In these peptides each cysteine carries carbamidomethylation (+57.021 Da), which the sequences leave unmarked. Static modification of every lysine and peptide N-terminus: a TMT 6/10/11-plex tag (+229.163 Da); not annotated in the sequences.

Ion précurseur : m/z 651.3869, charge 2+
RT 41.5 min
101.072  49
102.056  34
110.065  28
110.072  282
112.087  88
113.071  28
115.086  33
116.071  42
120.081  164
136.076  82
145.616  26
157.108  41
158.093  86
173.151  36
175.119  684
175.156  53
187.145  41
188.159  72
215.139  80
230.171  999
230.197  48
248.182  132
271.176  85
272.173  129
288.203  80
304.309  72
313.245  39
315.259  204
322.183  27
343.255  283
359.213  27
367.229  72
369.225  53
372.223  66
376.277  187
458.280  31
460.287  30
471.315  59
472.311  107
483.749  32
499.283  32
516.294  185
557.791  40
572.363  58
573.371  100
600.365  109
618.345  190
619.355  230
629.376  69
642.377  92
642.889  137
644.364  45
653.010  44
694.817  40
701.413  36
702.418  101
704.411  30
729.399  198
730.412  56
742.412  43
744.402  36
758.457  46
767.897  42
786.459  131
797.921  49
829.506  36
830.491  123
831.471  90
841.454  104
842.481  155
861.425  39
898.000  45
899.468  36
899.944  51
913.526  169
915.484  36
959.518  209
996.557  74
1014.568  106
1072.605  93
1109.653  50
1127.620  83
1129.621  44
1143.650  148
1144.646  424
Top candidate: IQEELATLR
Probability: 0.99
Modifications: only the fixed ones
Formula: C54[13C]4H101N14[15N]O18
Stretches of unproven order: none
Identified fragments: imm. Q = 101.072; imm. E = 102.056; imm. R-NH3 = 112.087; y1-H2O = 157.108; y1-NH3 = 158.093; y1 = 175.119; cleaved tag = 230.171; y2-NH3 = 271.176; y2 = 288.203; a1 = 315.259; b1 = 343.255; y3-NH3 = 372.223; y4 = 460.287; b2 = 471.315; a3 = 572.363; y5 = 573.371; b3 = 600.365; parent-H2O^2 = 642.377; y6 = 702.418; b4 = 729.399; b5 = 842.481; b6 = 913.526; y8 = 959.518; b7-H2O = 996.557; b7 = 1014.568; b8-H2O = 1109.653

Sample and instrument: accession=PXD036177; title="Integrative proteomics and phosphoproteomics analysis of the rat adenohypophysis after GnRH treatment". Species: Rattus norvegicus. Recorded for this sample: material: adenohypophysis; multiplexed conditions: negative control and GnRH (gonadorelin) treated. Digestion was done with trypsin. The fragmentation method was HCD, and the measurements were made on Q Exactive HF.